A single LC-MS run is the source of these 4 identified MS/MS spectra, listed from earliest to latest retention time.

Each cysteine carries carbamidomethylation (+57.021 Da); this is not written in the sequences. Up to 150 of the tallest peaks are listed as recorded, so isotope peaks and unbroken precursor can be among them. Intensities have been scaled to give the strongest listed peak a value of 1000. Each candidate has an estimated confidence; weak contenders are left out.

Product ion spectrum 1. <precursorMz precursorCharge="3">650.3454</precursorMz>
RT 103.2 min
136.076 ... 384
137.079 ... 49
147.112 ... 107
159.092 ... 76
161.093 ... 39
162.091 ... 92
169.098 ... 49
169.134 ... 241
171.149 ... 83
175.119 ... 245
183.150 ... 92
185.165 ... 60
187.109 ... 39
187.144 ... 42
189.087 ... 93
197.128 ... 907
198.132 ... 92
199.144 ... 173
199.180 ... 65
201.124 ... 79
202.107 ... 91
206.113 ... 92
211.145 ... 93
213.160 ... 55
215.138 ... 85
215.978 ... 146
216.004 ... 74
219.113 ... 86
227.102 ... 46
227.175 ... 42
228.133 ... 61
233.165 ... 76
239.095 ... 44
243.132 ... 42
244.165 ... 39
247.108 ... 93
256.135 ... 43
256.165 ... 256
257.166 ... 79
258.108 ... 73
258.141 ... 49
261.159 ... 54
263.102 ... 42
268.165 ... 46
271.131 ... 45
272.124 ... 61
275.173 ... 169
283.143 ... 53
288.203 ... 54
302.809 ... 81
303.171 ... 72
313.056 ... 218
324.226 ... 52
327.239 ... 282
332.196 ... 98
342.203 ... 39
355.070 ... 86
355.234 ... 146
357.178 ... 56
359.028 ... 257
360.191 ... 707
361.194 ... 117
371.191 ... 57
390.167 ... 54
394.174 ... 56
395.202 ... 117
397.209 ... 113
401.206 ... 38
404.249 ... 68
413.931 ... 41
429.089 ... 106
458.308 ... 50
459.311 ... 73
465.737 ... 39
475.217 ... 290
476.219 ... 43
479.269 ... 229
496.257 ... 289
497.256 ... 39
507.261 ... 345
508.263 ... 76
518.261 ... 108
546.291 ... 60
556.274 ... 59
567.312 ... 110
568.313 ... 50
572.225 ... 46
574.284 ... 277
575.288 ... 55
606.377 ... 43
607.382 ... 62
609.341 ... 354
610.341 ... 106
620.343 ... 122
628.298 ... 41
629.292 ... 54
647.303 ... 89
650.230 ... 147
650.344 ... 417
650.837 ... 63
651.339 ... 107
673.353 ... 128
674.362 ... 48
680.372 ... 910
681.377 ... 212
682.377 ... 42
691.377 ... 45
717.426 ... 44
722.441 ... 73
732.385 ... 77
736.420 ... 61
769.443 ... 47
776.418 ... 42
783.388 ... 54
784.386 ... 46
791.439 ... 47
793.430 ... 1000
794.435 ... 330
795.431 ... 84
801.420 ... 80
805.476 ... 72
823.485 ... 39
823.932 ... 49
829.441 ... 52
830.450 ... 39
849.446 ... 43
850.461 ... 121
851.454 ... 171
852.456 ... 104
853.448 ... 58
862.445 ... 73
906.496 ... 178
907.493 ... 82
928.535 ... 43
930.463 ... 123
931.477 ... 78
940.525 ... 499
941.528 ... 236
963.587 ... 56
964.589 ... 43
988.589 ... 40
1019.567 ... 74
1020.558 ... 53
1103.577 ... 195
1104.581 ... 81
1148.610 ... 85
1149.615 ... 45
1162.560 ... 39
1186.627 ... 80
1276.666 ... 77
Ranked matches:
* (+42.01)-LFGDVVQELLPEYKEK: 85%
Elemental formula: C91H141N19O28
Theoretical neutral mass: 1948.0193 Da
Source protein: DNA replication licensing factor MCM7 (Mcm7, Q61881)
Fragment ions: b3 at 360.191; prec^3 at 650.344; immonium Y at 136.076; b4 at 475.217; b5 at 574.284; y7 at 906.496; a2 at 275.173; b6 at 673.353; b8 at 930.463; b3 isotope at 361.194; y6^2 at 397.209; y4 at 567.312; PEYK internal at 518.261; y1 at 147.112; a3 at 332.196; PEYKE internal at 647.303; y9 at 1148.610; y7 isotope at 907.493; b7 at 801.420; y10 at 1276.666; y8 at 1019.567; b2 at 303.171; y3 at 404.249; GDV internal at 272.124; a5 at 546.291; b5-H2O at 556.274; QEL internal at 371.191; VQE internal at 357.178; b5 isotope at 575.288; PEY internal at 390.167; b7-H2O at 783.388; LLP internal at 324.226; y4 isotope at 568.313; y14^2 at 823.932; y2-H2O at 258.141; immonium Y isotope at 137.079; b6 isotope at 674.362; b7-H2O isotope at 784.386; y9 isotope at 1149.615; b4 isotope at 476.219

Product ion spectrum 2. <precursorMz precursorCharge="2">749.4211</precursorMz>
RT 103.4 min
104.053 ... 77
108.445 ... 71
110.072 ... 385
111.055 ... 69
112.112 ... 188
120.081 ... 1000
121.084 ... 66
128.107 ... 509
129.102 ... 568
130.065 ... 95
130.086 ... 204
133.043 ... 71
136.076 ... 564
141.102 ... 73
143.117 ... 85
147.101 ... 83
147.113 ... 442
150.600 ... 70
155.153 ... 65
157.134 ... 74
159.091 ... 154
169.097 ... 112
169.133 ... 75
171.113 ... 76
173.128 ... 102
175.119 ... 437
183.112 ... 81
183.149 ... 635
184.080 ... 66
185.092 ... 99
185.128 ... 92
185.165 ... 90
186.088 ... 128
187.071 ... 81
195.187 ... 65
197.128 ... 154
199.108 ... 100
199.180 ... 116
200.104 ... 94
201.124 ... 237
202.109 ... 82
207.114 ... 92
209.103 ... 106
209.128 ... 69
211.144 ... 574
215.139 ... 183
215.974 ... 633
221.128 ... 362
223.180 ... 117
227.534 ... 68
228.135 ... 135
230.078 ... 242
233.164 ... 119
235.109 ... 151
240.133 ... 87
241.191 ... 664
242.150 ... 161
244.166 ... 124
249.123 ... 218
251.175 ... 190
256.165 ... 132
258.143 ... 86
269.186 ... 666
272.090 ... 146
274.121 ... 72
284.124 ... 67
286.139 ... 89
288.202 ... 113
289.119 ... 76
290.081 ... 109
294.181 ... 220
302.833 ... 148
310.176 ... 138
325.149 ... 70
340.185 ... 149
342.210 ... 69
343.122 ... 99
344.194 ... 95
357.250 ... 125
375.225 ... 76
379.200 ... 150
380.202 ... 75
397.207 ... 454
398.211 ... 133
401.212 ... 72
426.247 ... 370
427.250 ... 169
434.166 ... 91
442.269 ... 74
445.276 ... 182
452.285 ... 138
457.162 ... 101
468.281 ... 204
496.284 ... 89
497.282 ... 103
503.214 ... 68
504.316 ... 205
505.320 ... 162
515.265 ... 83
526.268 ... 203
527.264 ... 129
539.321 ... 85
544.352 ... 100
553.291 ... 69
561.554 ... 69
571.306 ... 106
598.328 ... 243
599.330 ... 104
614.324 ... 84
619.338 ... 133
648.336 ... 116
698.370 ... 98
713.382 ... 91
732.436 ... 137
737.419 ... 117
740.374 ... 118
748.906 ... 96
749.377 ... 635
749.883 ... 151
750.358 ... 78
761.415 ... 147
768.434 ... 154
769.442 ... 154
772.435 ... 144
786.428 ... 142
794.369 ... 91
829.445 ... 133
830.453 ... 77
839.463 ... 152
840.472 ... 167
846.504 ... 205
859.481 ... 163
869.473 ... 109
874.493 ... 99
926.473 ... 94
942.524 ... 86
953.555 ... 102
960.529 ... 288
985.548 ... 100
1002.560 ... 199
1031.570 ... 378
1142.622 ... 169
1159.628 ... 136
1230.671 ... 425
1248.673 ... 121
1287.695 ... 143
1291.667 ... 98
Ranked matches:
* (+26.02)-LAEGVQLLCLIDK: 90%
Theoretical neutral mass: 1496.8273 Da
Source protein: WD repeat-containing protein 11 (Wdr11, Q8K1X1)
Fragment ions: a2 at 183.149; b2 at 211.144; y1-H2O at 129.102; b4 at 397.207; y1 at 147.113; y1-NH3 at 130.086; y8 at 1002.560; a1 at 112.112; b4-H2O at 379.200; b3 at 340.185; y6 at 761.415; y11 at 1287.695; b4 isotope at 398.211; b7 at 737.419; y5 at 648.336; y8-NH3 at 985.548; y7 at 874.493; y3 at 375.225; b4-H2O isotope at 380.202; immonium C(cam) at 133.043

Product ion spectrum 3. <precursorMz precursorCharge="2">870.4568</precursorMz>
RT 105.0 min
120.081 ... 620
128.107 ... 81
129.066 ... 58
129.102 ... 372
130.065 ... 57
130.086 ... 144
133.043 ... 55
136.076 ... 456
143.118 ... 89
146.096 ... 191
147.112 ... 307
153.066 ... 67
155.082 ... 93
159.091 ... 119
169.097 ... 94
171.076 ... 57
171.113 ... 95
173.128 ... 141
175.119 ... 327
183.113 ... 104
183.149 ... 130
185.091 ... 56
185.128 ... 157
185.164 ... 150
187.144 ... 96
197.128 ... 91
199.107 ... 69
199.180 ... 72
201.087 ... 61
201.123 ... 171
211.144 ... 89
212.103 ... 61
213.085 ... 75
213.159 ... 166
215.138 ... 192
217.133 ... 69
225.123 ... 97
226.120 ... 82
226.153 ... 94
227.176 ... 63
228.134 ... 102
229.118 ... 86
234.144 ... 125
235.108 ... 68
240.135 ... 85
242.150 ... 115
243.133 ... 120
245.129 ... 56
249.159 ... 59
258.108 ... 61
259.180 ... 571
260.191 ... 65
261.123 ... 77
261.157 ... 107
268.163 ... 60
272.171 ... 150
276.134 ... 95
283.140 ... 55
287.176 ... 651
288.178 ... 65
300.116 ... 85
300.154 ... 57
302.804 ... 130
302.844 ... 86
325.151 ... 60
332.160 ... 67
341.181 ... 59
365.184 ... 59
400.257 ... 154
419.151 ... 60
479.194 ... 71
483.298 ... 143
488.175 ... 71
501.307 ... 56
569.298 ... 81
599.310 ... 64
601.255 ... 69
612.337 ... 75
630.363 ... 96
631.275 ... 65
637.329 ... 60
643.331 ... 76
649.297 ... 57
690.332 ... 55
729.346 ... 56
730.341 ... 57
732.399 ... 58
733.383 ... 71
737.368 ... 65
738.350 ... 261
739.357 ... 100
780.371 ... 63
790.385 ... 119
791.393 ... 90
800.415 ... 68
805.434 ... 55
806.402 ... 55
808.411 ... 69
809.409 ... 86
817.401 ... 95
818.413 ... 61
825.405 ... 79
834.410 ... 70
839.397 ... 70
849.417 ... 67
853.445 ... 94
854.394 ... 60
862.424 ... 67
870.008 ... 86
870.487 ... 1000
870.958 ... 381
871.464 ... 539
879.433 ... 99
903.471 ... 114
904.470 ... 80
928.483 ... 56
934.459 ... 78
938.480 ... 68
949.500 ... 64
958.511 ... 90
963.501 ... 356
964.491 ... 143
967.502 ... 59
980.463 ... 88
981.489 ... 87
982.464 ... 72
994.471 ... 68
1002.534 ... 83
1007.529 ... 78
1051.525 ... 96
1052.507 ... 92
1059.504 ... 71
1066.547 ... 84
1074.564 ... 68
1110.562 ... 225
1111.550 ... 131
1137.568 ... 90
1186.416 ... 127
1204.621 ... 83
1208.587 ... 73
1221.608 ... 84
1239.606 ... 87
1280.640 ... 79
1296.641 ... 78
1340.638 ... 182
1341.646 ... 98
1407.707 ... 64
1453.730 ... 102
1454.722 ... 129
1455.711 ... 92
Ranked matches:
* (+26.02)-LFITEFPKPEFMSK: 85%
Theoretical neutral mass: 1738.9004 Da
Source protein: 5'-AMP-activated protein kinase subunit gamma-1 (Prkag1, O54950)
Fragment ions: b2 at 287.176; immonium F at 120.081; a2 at 259.180; y1-H2O at 129.102; y8 at 963.501; y1 at 147.112; y6 at 738.350; y9 at 1110.562; y11 at 1340.638; b3 at 400.257; y1-NH3 at 130.086; b4-H2O at 483.298; y12 isotope at 1454.722; y2 at 234.144; y12 at 1453.730; y6 isotope at 739.357; y11 isotope at 1341.646; y10 at 1239.606; y10-H2O at 1221.608; b5-H2O at 612.337; y7-NH3 at 849.417; b2 isotope at 288.178; y3 at 365.184; b4 at 501.307

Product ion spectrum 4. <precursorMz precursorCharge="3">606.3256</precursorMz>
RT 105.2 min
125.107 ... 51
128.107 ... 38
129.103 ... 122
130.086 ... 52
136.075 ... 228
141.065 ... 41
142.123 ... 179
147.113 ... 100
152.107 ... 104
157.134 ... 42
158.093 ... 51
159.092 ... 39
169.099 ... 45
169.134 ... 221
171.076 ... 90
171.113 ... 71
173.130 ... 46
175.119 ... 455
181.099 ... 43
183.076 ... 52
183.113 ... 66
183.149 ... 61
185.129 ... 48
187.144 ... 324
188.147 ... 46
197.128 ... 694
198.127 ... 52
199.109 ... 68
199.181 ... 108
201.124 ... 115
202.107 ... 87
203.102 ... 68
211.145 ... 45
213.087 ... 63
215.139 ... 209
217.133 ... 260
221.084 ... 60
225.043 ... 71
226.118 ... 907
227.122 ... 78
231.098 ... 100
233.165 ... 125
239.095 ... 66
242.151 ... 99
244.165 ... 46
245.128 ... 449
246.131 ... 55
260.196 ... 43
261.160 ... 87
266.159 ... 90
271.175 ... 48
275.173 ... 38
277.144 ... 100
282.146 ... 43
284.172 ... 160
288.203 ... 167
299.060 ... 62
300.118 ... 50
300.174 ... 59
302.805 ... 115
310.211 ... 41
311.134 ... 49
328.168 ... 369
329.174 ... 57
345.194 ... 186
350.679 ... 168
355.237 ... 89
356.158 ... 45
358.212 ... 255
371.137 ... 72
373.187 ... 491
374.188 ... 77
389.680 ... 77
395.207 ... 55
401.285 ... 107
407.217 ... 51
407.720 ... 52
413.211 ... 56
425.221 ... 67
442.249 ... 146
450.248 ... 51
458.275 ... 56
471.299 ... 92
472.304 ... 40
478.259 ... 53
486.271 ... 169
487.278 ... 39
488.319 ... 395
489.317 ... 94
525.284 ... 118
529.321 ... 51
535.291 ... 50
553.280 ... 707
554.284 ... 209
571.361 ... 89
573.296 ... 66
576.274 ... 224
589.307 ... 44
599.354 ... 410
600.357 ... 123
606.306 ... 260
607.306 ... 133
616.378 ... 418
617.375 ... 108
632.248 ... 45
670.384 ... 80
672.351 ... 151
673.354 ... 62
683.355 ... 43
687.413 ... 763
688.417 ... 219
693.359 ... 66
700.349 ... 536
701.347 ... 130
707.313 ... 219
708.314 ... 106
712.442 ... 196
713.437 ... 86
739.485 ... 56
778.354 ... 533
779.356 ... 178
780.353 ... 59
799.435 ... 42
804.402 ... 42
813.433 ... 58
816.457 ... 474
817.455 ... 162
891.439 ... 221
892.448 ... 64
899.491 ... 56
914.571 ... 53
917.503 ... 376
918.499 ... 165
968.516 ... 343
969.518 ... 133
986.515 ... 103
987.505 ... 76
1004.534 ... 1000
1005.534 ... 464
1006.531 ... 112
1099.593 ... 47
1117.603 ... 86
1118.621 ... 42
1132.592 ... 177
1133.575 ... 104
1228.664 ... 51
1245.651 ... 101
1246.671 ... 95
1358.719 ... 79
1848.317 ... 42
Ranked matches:
* (+26.02)-LGMPQFLSTEAQSLLR: 90%
Theoretical neutral mass: 1815.9553 Da
Source protein: Ribosomal protein S6 kinase alpha-1 (Rps6ka1, P18653)
Fragment ions: y9 at 1004.534; PQ internal at 226.118; y6 at 687.413; b5 at 553.280; b2 at 197.128; b6 at 700.349; PQF internal at 373.187; y7 at 816.457; y9 isotope at 1005.534; y1 at 175.119; y5 at 616.378; y5-NH3 at 599.354; y4 at 488.319; y8 at 917.503; b3 at 328.168; a2 at 169.134; y6 isotope at 688.417; b5 isotope at 554.284; PQFL internal at 486.271; y2 at 288.203; y8 isotope at 918.499; y7 isotope at 817.455; a6 at 672.351; b6 isotope at 701.347; FL-CO internal at 233.165; y5-NH3 isotope at 600.357; a5 at 525.284; LS internal at 201.124; y9 2nd isotope at 1006.531; y3 at 401.285; TE internal at 231.098; y11-H2O at 1246.671; y4 isotope at 489.317; FL internal at 261.160; y6-NH3 at 670.384; PQ internal isotope at 227.122; PQF internal isotope at 374.188; y9-NH3 at 987.505; TE-CO internal at 203.102; b4 at 425.221; LS-H2O internal at 183.113; TE-H2O internal at 213.087; a6 isotope at 673.354; a3 at 300.174; b7 at 813.433; b3 isotope at 329.174; y8-H2O at 899.491; y1-NH3 at 158.093; y8-H2O^2 at 450.248; y2-NH3 at 271.175; LS-CO internal at 173.130; y7-NH3 at 799.435; PQFL internal isotope at 487.278

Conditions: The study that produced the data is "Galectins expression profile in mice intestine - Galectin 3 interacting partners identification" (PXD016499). Species of origin: Mus musculus. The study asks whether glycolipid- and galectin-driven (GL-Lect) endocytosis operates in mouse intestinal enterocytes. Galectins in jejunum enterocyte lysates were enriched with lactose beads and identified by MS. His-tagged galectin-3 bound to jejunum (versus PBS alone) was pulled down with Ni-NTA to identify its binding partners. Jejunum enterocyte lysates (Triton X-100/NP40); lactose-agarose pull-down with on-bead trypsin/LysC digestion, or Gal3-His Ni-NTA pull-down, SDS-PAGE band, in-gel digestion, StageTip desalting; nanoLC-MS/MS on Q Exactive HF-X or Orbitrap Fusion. Sample details: strain: C57BL/6; material: jejunum enterocytes. Digestion: trypsin. Fragmented using HCD.